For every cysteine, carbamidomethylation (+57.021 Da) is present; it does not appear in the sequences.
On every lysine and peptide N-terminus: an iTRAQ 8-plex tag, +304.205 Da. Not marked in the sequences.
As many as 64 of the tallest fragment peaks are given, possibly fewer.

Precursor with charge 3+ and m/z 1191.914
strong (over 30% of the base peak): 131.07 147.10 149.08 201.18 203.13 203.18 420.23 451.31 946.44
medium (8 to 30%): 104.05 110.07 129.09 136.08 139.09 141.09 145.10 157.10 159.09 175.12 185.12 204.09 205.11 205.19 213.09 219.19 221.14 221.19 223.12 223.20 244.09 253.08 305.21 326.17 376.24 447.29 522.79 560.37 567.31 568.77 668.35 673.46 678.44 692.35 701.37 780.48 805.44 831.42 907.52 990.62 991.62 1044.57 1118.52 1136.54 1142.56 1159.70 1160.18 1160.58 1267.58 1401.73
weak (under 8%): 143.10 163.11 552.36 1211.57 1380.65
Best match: DFTYDPVSWGDM[Oxidation]PDLIN[Deamidated]ELHNDNIK (low); or DFTYDPVSWGDMP[Oxidation]DLIN[Deamidated]ELHNDNIK (very low); or DFTYDPVSW[Oxidation]GDMPDLIN[Deamidated]ELHNDNIK (very low)
Measured neutral mass: 3572.720 Da
Identified fragments for the first candidate:
946.44 → b_5
451.31 → y_1
420.23 → b_1
136.08 → immonium Y
1142.56 → b_7
1401.73 → y_9
110.07 → immonium H
159.09 → immonium W
678.44 → y_3
701.37 → y_9++
104.05 → immonium M
907.52 → y_5
522.79 → y_6++
326.17 → int(PDL)
831.42 → b_4
1044.57 → y_6
805.44 → y_11-H2O++
567.31 → b_2
668.35 → b_3
1211.57 → b_8-H2O

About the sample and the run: The analysed material came from Penaeus vannamei. Sample details: material: hepatopancreas; treatment: white spot syndrome virus infection; time: 12 h post infection. Enzyme used for proteolysis: trypsin. The instrument was Q Exactive HF.